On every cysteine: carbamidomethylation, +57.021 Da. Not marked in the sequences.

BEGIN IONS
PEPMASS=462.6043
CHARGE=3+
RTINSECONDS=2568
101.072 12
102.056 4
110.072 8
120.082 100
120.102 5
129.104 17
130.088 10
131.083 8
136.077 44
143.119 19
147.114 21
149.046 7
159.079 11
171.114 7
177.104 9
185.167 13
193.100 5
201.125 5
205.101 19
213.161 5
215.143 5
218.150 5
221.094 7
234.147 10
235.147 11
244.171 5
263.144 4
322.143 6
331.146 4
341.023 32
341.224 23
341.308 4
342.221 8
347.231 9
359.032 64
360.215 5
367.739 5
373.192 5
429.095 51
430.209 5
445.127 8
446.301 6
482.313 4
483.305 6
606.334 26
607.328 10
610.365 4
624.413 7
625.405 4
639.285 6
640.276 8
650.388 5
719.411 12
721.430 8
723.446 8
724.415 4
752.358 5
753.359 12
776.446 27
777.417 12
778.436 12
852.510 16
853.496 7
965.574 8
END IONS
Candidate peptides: {"TGYVIELQHVVK": 0.98}
Modifications: none | Chemical formula: C64H104N16O18 | Share of listed intensity explained: 23% | Bond coverage: 8 of 11 | Source protein: Glutamine--tRNA ligase (QARS1, P47897) | Species: Homo sapiens | Precursor neutral mass: 1384.791 Da | Cleavage: one end was not made by the enzyme | Order not shown by the fragments: T1-G2, H9-V11
Peak identities: imm(Q) (101.072) | imm(E) (102.056) | imm(H) (110.072) | y1-18 (129.104) | y1-17 (130.088) | a2 (131.083) | imm(Y) (136.077) | y1 (147.114) | b2 (159.079) | b3 (322.143) | y4 (482.313) | y8(2+) (483.305) | y5 (610.365) | y6 (723.446) | y7 (852.510) | y8 (965.574)

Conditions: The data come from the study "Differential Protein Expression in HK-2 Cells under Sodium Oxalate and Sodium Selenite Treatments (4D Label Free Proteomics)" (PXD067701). Derived from Homo sapiens. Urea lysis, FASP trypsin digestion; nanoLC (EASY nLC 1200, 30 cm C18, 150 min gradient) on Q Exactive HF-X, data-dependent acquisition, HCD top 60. Proteolysis was carried out with trypsin. Fragmentation was carried out by HCD.